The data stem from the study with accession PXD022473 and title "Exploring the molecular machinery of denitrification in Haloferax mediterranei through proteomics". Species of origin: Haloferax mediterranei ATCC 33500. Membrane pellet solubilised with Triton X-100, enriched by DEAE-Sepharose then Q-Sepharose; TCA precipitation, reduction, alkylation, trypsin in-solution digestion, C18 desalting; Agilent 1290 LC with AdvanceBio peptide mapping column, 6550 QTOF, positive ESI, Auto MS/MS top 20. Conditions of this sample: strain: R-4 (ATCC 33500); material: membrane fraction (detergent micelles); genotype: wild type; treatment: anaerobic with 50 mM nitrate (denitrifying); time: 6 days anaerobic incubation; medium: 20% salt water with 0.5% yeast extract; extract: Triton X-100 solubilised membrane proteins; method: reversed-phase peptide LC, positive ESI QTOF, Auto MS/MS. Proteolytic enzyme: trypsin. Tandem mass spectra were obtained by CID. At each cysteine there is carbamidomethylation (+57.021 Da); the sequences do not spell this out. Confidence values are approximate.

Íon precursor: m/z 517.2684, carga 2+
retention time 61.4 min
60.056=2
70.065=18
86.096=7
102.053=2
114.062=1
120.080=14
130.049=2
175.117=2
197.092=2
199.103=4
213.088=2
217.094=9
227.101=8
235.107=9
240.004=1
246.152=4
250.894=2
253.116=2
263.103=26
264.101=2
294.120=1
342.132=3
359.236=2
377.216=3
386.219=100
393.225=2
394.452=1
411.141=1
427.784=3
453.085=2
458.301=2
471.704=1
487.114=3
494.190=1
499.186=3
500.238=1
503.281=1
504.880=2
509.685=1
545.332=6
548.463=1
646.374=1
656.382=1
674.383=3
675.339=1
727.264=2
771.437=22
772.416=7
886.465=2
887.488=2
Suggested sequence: FDPESVLAR (99%)
PTMs: none
Molecular formula: C46H72N12O15
Share of listed intensity explained: 76%
Bond coverage: 8 of 8
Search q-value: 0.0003
Order not shown by the fragments: none
Interpreted peaks: 386.219 y7^2+, 263.103 b2, 771.437 y7, 70.065 imm. P, 120.080 imm. F, 235.107 a2, 227.101 PE internal, 86.096 imm. L/I, 545.332 y5, 246.152 y2, 377.216 y7-H2O^2+, 674.383 y6, 359.236 y3, 102.053 imm. E, 175.117 y1, 886.465 y8, 458.301 y4, 656.382 y6-H2O